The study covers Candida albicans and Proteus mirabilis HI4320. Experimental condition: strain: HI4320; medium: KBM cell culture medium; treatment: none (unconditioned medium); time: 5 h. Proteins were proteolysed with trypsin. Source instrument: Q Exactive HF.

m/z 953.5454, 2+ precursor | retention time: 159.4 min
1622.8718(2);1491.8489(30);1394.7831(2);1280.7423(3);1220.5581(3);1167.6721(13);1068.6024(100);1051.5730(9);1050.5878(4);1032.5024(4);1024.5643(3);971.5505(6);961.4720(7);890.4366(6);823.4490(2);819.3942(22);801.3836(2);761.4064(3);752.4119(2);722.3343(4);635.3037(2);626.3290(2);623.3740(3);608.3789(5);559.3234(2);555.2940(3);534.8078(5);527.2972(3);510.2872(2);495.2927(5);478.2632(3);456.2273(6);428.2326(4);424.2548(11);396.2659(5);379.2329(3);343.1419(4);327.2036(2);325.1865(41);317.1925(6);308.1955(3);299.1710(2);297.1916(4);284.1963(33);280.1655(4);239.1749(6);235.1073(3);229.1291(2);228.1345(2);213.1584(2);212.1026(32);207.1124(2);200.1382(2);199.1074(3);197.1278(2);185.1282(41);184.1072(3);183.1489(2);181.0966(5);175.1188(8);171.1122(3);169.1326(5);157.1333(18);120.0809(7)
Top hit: AIVMPNLVPPITTIEAAR [very high]
Mods: none; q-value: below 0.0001; Protein: Dihydroorotase (pyrC, B4EYX5); Residues: 41-58; Measured neutral mass: 1905.076 Da; Residues whose order the peaks leave open: A1-I2, P5-N6, P10-I11, I14-E15
Explained peaks: y1 = 175.1188; y3 = 317.1925; y5 = 559.3234; y7 = 761.4064; y9 = 971.5505; y10 = 1068.6024; y10++ = 534.8078; y11 = 1167.6721; y14 = 1491.8489; b2 = 185.1282; b3 = 284.1963; b6 = 626.3290; y2-NH3 = 229.1291; y10-H2O = 1050.5878; y10-NH3 = 1051.5730; a2 = 157.1333; int VP-CO = 169.1326; int PN-CO = 184.1072; int VP = 197.1278; int NL-CO = 200.1382; int PN = 212.1026; int IV = 213.1584; int NL = 228.1345; int PPI = 308.1955; int PNL = 325.1865; int NLV = 327.2036; int MPN = 343.1419; int PNLV = 424.2548; int MPNL = 456.2273; int PPITT = 510.2872; int PPITTI = 623.3740
Further peaks fit a co-eluting peptide: GNPTVEAEVHLEGGFVGMAAAPSGASTGSR (3+), giving y9 = 819.3942; y10 = 890.4366; y11 = 961.4720; y12 = 1032.5024; y14 = 1220.5581